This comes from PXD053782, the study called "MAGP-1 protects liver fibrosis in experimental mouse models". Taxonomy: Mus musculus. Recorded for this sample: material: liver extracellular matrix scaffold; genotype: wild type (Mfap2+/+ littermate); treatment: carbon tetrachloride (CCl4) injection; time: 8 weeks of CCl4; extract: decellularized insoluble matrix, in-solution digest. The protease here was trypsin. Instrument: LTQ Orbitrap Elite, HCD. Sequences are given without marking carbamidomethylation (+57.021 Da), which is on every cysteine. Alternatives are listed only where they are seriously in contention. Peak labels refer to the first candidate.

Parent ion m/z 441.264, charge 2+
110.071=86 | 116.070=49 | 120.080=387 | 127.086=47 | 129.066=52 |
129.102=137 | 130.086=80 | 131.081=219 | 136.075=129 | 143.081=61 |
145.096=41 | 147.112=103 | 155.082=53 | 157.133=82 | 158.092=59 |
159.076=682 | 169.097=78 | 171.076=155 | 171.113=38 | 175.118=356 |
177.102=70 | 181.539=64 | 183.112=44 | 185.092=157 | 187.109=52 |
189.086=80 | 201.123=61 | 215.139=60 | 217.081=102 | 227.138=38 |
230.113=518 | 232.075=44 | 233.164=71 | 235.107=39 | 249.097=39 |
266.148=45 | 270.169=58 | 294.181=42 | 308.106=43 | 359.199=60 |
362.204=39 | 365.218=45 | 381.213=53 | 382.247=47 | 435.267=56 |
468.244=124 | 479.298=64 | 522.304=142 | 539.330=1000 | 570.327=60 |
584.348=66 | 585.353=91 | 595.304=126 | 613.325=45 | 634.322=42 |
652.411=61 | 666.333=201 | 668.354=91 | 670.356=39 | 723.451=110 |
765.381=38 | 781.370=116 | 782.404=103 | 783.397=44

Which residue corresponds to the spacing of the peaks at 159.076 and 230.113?
Between the peaks lies a gap of 71.037, matching alanine (A), for which the residue mass is 71.037.

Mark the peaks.
175.118 = y1; 539.330 = y5; 270.169 = y5^2; 652.411 = y6; 723.451 = y7; 159.076 = b2; 230.113 = b3; 158.092 = y1-NH3; 522.304 = y5-NH3; 131.081 = a2; 143.081 = AA internal; 169.097 = PA internal; 171.113 = AV internal; 266.148 = PPA internal; 365.218 = PPAV internal

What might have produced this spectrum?
SAALPPAVR (confidence 90%)